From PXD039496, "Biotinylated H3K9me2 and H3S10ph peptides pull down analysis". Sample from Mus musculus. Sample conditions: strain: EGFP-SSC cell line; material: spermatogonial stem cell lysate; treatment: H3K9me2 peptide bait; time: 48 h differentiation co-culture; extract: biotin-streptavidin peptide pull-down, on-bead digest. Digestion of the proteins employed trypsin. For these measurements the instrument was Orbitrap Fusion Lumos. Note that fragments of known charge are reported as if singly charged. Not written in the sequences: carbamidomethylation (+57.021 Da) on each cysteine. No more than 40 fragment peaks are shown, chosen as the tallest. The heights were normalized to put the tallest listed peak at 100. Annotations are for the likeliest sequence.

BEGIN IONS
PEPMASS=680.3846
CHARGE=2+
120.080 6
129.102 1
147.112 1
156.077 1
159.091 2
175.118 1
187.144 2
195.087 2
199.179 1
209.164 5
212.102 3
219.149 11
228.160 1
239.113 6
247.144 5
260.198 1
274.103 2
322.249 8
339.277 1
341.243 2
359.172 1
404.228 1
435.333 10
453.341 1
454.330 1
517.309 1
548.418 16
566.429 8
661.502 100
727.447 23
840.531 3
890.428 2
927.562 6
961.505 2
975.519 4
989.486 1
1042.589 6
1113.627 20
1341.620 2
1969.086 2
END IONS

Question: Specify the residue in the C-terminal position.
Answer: R, that is, arginine.

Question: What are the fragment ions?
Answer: imm F at 120.08 | y1 at 175.12 | a2 at 219.15 | b2 at 247.14 | internal ADS at 274.10 | y3 at 404.23 | y4 at 517.31 | y6 at 727.45 | y7 at 840.53 | y8 at 927.56 | y9 at 1042.59 | y10 at 1113.63

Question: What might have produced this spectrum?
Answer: FVADSLPLLTQR (firm)

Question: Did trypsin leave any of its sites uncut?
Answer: None present.